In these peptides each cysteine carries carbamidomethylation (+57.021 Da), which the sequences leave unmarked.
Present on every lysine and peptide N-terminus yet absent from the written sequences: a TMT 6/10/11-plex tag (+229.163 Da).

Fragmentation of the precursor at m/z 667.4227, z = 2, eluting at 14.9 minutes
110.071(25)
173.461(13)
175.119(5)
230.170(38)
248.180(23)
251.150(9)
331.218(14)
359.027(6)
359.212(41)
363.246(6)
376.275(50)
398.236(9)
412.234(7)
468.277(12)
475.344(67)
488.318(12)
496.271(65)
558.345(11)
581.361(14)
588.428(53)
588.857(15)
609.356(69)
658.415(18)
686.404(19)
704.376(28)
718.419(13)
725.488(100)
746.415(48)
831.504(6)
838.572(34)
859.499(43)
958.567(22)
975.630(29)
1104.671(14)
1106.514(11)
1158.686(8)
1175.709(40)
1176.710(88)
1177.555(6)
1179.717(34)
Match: EHLHIVK (confidence 99%)
Modifications: only the fixed ones; Precursor mass error: +1.9 ppm; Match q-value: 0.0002; Protein's organism: Homo sapiens; Observed mass: 1332.831 Da
Assignments:
110.071(25) Imm-H
173.461(13) unknown
175.119(5) unknown
230.170(38) cleaved tag
248.180(23) unknown
251.150(9) int. HL
331.218(14) a(1)
359.027(6) unknown
359.212(41) b(1)
363.246(6) y(4)++
376.275(50) y(1)
398.236(9) unknown
412.234(7) unknown
468.277(12) a(2)
475.344(67) y(2)
488.318(12) y(6)++
496.271(65) b(2)
558.345(11) unknown
581.361(14) a(3)
588.428(53) y(3)
588.857(15) unknown
609.356(69) b(3)
658.415(18) p-H2O++
686.404(19) unknown
704.376(28) unknown
718.419(13) a(4)
725.488(100) y(4)
746.415(48) b(4)
831.504(6) a(5)
838.572(34) y(5)
859.499(43) b(5)
958.567(22) b(6)
975.630(29) y(6)
1104.671(14) unknown
1106.514(11) unknown
1158.686(8) unknown
1175.709(40) unknown
1176.710(88) unknown
1177.555(6) unknown
1179.717(34) unknown
Further peaks fit a co-eluting peptide: TVQQHAGETDPVTTMR (3+), giving 175.119 y(1); 558.345 b(3); 686.404 b(4); 704.376 y(6); 1106.514 y(10); 1177.555 y(11)

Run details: Organism(s): Homo sapiens. Sample details: material: sperm from semen; clinical group: normal. For digestion, trypsin was used. Run on Orbitrap Fusion, fragmented with HCD.